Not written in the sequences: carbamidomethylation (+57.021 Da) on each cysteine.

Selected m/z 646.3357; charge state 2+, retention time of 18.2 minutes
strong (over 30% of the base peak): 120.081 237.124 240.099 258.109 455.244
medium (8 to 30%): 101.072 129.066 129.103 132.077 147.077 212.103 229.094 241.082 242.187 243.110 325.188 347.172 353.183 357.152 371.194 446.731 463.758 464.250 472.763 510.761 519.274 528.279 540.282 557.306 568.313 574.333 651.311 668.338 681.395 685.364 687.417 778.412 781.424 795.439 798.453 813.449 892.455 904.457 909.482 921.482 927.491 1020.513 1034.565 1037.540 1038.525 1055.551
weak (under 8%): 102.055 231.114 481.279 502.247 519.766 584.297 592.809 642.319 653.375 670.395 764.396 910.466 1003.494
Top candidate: EQIKSLNNQFA
Estimated confidence: 0.99
Formula: C56H90N16O19
Precursor mass error: +0.0 ppm
Intensity explained: 64%
Bond coverage: 5 of 10
Peptide ends: one end was not made by the enzyme
Interpreted peaks: 237.12 = y2+ +FA, 921.48 = y8+, 1034.57 = y9+ +I, 258.11 = b2+ +EQ, 371.19 = b3+ +I, 813.45 = b7+, 927.49 = b8+ +N, 464.25 = b8++, 1055.55 = b9+ +Q, 528.28 = b9++, 347.17 = y3-H2O+, 904.46 = y8-NH3+, 240.10 = b2-H2O+, 241.08 = b2-NH3+, 353.18 = b3-H2O+, 481.28 = b4-H2O+, 568.31 = b5-H2O+, 681.40 = b6-H2O+, 795.44 = b7-H2O+, 909.48 = b8-H2O+, 910.47 = b8-NH3+, 455.24 = b8-H2O++, 1037.54 = b9-H2O+, 1038.53 = b9-NH3+, 519.27 = b9-H2O++, 519.77 = b9-NH3++, 592.81 = b10-H2O++, 102.06 = a1+, 229.09 = int(NN), 242.19 = int(IK), 243.11 = int(NQ), 357.15 = int(NNQ), 101.07 = immonium Q, 120.08 = immonium F

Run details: The sample under study is from Homo sapiens. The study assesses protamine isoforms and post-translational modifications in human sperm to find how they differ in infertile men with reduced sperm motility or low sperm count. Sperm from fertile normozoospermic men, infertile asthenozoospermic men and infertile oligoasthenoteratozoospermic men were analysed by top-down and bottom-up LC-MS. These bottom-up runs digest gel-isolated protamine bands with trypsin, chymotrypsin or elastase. The sample: material: sperm; extract: acid-extracted protamines, gel bands of protamine 1 and 2. Digestion protease: trypsin. Run on Orbitrap Fusion Lumos.